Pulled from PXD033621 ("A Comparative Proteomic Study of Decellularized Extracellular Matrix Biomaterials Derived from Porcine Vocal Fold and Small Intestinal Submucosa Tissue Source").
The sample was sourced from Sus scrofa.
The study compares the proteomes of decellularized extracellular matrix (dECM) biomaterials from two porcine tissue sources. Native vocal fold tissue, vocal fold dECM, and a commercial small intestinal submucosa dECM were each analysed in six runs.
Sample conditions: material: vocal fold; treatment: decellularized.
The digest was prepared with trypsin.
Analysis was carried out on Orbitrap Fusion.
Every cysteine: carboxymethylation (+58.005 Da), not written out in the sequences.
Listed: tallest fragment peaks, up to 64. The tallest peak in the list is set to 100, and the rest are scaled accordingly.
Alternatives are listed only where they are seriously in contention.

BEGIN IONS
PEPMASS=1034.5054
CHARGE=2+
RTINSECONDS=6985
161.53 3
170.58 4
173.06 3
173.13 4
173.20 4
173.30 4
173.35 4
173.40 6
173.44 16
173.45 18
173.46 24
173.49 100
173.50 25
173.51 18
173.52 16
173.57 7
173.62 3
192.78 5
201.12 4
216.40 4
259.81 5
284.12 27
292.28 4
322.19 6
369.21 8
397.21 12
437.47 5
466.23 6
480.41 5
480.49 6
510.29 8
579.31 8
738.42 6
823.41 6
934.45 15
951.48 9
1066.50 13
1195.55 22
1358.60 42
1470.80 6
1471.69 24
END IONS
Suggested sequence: SLPADILYEDQQCLVFR (prob. 99%)
Modified residues: only the fixed ones; Elemental formula: C92H142N22O30S; Theoretical neutral mass: 2066.9983 Da; Mass error: -1.0 ppm; Neutral mass: 2066.996 Da
What each peak is: 173.13 -> a(2), 201.12 -> b(2), 284.12 -> int. PAD, 322.19 -> y(2), 369.21 -> b(4), 397.21 -> int. LPAD, 466.23 -> b(5)-H2O, 510.29 -> int. PADIL, 579.31 -> b(6)-H2O, 823.41 -> y(6), 934.45 -> y(15)(2+), 951.48 -> y(7), 1066.50 -> y(8), 1195.55 -> y(9), 1358.60 -> y(10), 1471.69 -> y(11)